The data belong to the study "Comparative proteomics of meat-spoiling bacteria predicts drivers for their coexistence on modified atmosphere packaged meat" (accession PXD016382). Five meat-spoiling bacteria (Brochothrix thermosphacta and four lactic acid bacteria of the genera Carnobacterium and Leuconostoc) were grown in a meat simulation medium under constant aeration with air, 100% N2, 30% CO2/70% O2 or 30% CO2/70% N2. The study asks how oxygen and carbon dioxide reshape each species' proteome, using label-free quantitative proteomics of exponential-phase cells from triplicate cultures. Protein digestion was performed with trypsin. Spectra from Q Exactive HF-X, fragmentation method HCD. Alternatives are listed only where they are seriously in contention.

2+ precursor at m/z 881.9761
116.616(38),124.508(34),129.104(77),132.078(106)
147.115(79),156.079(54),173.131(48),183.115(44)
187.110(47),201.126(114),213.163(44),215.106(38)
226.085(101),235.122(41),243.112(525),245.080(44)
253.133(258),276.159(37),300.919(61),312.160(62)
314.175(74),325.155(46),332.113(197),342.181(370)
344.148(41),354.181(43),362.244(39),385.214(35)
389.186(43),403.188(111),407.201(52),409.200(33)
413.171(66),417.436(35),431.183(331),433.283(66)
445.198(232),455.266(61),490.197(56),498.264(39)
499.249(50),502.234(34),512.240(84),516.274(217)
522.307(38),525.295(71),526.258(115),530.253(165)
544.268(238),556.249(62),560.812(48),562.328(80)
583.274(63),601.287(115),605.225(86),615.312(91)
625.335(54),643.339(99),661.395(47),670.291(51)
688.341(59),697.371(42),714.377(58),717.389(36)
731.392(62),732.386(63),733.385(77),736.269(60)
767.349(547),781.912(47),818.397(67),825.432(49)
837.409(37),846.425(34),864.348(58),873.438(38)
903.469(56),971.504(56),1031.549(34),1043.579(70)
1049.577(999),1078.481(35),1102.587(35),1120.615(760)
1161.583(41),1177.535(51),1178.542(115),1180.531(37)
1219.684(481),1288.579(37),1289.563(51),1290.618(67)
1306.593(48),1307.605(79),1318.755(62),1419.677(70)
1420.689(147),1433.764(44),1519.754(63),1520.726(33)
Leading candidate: ISEDVVAPYQVEASKK
Confidence: very strong, 99%
Formula: C78H127N19O27
Calculated monoisotopic mass: 1761.9149 Da
Precursor mass error: +12.9 ppm
Bond coverage: 12 of 15
Protein: Acyl-ACP thioesterase (CKN69_04045, A0A7Z8G517)
Location: 124-139
Taxon: Carnobacterium divergens
Measured neutral mass: 1761.938 Da
What each peak is:
  129.104 y1-H2O
  147.115 y1
  173.131 a2
  183.115 b2-H2O
  187.110 int(DV-CO)
  201.126 b2
  215.106 int(DV)
  245.080 int(ED)
  312.160 b3-H2O
  314.175 int(DVV)
  332.113 int(SED)
  344.148 int(EDV)
  362.244 y3
  385.214 int(DVVA)
  389.186 int(PYQ)
  431.183 int(SEDV)
  433.283 y4
  445.198 b4
  516.274 a5
  525.295 y9^2+
  526.258 b5-H2O
  544.268 b5
  560.812 y10^2+
  562.328 y5
  625.335 b6-H2O
  643.339 b6
  661.395 y6
  688.341 int(PYQVEA)
  714.377 b7
  717.389 y13^2+
  781.912 y14^2+
  825.432 y15^2+
  1049.577 y9
  1120.615 y10
  1219.684 y11
  1318.755 y12